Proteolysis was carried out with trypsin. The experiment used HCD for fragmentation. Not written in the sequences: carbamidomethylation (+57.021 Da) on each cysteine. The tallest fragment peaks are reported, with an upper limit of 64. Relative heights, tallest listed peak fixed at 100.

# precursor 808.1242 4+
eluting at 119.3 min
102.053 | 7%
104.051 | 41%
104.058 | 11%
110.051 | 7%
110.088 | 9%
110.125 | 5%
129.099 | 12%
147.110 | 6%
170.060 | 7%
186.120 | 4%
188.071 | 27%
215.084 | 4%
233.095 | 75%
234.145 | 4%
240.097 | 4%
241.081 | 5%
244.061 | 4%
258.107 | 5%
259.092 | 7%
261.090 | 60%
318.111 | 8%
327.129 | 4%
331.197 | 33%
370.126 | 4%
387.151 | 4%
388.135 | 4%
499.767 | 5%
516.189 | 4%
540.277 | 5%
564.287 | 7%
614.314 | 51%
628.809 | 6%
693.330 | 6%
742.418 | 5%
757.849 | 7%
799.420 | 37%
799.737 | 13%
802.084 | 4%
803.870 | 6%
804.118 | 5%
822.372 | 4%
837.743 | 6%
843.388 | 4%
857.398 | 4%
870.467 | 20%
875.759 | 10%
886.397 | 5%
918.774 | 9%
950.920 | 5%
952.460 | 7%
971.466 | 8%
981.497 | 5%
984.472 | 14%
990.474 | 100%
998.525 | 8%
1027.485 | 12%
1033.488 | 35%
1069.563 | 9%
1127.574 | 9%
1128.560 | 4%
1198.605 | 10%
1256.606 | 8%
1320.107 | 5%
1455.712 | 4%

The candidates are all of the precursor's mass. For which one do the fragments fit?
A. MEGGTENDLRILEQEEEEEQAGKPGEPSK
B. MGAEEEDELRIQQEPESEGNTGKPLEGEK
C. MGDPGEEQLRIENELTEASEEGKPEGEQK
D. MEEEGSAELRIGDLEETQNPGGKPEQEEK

Candidate A: MEGGTENDLRILEQEEEEEQAGKPGEPSK. In terms of matched b and y ions, the counts are 27 for A, 1 for B, 2 for C and 3 for D.

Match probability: 99%
Ion assignments:
104.051 → imm(M)
233.095 → a2
234.145 → y2
240.097 → EQ-H2O internal
241.081 → EE-H2O internal
258.107 → EQ internal
259.092 → EE internal
261.090 → b2
318.111 → b3
331.197 → y3
370.126 → EEE-H2O internal
387.151 → EQE internal
388.135 → EEE internal
499.767 → y10²⁺
564.287 → y11²⁺
614.314 → y6
628.809 → y12²⁺
693.330 → y13²⁺
742.418 → y7
757.849 → y14²⁺
799.420 → y8
803.870 → p-NH3⁴⁺
804.118 → p-NH3⁴⁺ isotope
822.372 → y15²⁺
837.743 → y22³⁺
870.467 → y9
875.759 → y23³⁺
886.397 → y16²⁺
918.774 → y24³⁺
950.920 → y17²⁺
952.460 → y25³⁺
971.466 → y26³⁺
981.497 → y10-NH3
990.474 → y27³⁺
998.525 → y10
1033.488 → y28³⁺
1127.574 → y11
1198.605 → y21²⁺
1256.606 → y12